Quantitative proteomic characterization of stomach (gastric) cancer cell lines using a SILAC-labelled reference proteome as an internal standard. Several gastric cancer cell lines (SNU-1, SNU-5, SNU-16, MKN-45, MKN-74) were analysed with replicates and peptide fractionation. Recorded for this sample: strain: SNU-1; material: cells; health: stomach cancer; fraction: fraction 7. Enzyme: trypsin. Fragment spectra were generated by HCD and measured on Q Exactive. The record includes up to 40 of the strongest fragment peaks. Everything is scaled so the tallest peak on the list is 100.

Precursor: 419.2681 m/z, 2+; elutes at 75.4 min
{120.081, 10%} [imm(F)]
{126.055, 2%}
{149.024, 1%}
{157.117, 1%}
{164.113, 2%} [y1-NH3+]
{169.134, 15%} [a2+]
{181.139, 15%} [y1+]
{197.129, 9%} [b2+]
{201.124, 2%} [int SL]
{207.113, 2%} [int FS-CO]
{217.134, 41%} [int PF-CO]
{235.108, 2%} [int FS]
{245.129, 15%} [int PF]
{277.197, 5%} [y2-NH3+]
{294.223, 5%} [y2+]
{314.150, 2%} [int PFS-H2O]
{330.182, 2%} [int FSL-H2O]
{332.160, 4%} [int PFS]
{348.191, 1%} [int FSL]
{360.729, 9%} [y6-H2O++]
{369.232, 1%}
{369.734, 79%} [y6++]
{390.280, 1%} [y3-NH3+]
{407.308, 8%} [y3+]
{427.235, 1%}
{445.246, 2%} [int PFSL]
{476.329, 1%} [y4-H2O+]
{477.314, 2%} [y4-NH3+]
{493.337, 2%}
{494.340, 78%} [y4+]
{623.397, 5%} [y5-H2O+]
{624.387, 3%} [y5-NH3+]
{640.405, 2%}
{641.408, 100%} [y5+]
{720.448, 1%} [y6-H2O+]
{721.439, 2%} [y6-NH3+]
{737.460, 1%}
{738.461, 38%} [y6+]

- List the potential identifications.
  VPFSLLR[Label:13C(6)] - 99%

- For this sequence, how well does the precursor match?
  From the calculated m/z, 419.2681, an error of +0.1 ppm follows.

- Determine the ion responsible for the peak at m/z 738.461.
  m/z 738.461 is assigned as y6+, that is, the last 6 residues (PFSLLR), charge 1+.

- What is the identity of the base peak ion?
  The signal at m/z 641.408 corresponds to y5+, namely the last 5 residues (FSLLR), charge 1+.